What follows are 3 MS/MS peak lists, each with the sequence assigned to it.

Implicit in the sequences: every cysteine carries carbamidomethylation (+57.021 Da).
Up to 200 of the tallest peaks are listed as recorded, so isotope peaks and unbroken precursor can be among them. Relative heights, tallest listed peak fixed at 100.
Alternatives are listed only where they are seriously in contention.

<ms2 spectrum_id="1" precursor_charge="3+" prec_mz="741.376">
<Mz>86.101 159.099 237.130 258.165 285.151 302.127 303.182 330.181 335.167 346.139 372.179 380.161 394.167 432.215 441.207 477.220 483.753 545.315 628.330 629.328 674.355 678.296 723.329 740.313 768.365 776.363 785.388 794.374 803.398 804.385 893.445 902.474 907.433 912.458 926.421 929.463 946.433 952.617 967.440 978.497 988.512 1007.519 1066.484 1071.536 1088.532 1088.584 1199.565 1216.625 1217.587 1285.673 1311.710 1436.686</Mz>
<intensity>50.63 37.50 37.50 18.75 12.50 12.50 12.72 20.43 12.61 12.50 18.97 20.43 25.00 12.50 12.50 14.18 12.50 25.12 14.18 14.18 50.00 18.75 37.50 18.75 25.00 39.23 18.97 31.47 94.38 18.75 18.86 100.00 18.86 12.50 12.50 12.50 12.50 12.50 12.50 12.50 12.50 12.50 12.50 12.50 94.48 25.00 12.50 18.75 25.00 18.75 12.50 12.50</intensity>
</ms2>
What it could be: {"TYETDLAVLQWVEELEQR": "99%"}
Intensity explained: 44% | Order taken from the database: T1-E3, T4-L6, Q10-W11, L15-E16, Q17-R18
Fragment assignments: a2 237.130; y2 303.182; int EEL 372.179; b3 394.167; y4 545.315; y5 674.355; b6 723.329; b7-H2O 776.363; y6-H2O 785.388; b7 794.374; y6 803.398; b8 893.445; y7 902.474; b9-H2O 988.512; y8-NH3 1071.536; y9 1216.625

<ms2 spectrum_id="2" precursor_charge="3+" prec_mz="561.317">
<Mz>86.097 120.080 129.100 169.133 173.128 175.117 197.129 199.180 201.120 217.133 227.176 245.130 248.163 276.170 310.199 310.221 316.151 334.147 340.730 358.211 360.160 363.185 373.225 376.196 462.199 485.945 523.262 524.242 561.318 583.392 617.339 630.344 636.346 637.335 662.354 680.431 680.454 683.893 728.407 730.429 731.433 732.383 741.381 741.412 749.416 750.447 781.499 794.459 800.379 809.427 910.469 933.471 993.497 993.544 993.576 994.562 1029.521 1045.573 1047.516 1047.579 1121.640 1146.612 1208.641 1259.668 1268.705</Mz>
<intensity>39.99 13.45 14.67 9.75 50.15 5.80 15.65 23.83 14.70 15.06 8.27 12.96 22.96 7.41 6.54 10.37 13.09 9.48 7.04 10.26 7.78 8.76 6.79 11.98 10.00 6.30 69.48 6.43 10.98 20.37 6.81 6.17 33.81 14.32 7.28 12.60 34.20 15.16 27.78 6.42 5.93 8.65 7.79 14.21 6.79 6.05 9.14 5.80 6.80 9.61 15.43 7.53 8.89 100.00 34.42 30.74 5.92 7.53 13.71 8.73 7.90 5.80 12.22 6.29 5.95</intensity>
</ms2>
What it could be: {"TVDLPKSPKAGVQWR": "90%"}
Intensity explained: 17% | Order taken from the database: T1-V2, L4-S7, P8-V12, Q13-W14
Fragment assignments: Imm-L/I 86.097; a2 173.128; y1 175.117; b2 201.120; y3++ 245.130; b3 316.151; y12++ 683.893; b7 741.412

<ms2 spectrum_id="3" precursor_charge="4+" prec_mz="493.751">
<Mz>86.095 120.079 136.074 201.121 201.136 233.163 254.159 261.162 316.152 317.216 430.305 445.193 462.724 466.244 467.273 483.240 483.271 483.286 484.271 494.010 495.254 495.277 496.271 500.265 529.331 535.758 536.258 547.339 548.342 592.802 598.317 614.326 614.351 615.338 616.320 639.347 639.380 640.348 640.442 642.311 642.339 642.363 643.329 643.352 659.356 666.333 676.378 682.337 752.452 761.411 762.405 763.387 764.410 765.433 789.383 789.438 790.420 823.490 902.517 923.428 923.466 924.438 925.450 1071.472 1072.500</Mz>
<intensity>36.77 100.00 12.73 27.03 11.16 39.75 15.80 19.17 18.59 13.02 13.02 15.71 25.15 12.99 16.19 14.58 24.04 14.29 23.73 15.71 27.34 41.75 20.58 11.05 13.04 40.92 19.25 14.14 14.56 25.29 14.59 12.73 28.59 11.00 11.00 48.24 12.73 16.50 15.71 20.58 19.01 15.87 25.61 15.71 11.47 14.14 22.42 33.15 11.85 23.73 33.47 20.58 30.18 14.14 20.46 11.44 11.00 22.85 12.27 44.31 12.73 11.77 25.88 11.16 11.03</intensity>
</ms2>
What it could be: {"RPPSGFFLFCSEFRPK": "90%"}
Intensity explained: 24% | Order taken from the database: R1-P2, P3-F6, F7-L8, C10-S11, F13-K16
Fragment assignments: Imm-L/I 86.095; Imm-F 120.079; b2 254.159; y8++ 535.758; y8++ 13C 536.258; y4 547.339; b6 642.339; y5-NH3 659.356; y5 676.378; y7 923.428; y7 13C 924.438

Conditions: This one is from Homo sapiens. iPSC (585A1) protein digest analysed without prefractionation on a 2-m monolithic silica C18 capillary column, TripleTOF 5600; searched with ProteinPilot, X!Tandem and Comet against UniProt/Swiss-Prot human, 1% FDR. Protease used: trypsin. The peptides were measured on TripleTOF 5600.